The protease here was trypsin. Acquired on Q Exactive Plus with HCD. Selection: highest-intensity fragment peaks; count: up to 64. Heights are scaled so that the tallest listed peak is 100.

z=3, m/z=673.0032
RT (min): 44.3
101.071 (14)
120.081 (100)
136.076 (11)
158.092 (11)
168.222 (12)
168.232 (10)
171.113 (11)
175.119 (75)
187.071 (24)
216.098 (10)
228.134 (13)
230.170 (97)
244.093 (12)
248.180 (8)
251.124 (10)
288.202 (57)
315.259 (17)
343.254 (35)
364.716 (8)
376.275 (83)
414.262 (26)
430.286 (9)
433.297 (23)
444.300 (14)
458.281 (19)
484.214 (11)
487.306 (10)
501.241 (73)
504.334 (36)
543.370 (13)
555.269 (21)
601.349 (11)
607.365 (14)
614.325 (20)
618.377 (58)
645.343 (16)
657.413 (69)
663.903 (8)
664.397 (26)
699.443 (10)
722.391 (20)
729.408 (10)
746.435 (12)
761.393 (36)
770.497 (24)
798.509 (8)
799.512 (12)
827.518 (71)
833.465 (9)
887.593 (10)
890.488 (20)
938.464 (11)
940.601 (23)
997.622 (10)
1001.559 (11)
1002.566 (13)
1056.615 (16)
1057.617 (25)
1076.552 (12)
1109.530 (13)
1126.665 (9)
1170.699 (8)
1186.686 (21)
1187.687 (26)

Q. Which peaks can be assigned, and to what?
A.
120.081	imm(F)
136.076	imm(Y)
158.092	y1-NH3
175.119	y1
230.170	intact tag
251.124	y4(2+)
444.300	b2
484.214	y4-NH3
501.241	y4
607.365	b3
614.325	y5
722.391	b4
761.393	y6
938.464	b6
1109.530	b8

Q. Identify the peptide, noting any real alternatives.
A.
* [TMT6plex]-TLYDTDNGFFIPNDR (high, 98%)

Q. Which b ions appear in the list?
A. b2, b3, b4, b6 and b8.